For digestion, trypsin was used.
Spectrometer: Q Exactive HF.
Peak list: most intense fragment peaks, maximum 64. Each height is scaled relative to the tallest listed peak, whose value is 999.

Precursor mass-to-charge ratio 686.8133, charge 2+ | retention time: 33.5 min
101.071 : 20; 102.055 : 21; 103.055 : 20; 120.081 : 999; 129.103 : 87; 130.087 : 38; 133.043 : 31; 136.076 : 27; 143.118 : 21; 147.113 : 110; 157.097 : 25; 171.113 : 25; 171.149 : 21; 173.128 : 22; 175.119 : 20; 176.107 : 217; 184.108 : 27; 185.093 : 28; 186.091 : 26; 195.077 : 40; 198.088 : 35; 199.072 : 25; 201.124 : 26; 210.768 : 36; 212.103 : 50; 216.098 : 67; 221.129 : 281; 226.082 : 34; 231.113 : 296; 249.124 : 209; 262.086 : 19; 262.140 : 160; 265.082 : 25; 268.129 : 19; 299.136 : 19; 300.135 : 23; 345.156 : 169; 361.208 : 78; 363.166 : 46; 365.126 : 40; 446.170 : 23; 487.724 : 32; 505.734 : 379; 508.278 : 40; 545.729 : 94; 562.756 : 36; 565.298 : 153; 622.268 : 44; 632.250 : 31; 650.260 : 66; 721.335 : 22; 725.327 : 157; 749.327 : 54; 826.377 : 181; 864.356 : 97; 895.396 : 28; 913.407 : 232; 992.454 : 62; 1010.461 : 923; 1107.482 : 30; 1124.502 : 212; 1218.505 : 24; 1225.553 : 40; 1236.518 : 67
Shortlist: {"FTNPSTC[Carbamidomethyl]GFVDK": 0.99}
Mods: carbamidomethylation on C7
Molecular formula: C60H89N15O20S
Theoretical neutral mass: 1371.6129 Da
Share of listed intensity explained: 83%
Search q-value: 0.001
Neutral mass: 1371.612 Da
Peaks accounted for: [(147.113, "y1 +K"), (262.140, "y2 +D"), (361.208, "y3 +V"), (508.278, "y4 +F"), (565.298, "y5 +G"), (725.327, "y6 +C[Carbamidomethyl]"), (826.377, "y7 +T"), (913.407, "y8 +S"), (1010.461, "y9 +P"), (505.734, "y9++"), (1124.502, "y10 +N"), (562.756, "y10++"), (1225.553, "y11 +T"), (249.124, "b2 +FT"), (363.166, "b3 +N"), (129.103, "y1-H2O"), (130.087, "y1-NH3"), (895.396, "y8-H2O"), (992.454, "y9-H2O"), (1107.482, "y10-NH3"), (231.113, "b2-H2O"), (345.156, "b3-H2O"), (221.129, "a2"), (157.097, "int(PS-CO)"), (184.108, "int(NP-CO)"), (185.093, "int(PS)"), (198.088, "int(TN-H2O)"), (212.103, "int(NP)"), (216.098, "int(TN)"), (262.086, "int(TC[Carbamidomethyl])"), (299.136, "int(NPS)"), (365.126, "int(C[Carbamidomethyl]GF)"), (446.170, "int(PSTC[Carbamidomethyl])"), (650.260, "int(PSTC[Carbamidomethyl]GF)"), (120.081, "imm. F"), (133.043, "imm. C(cam)")]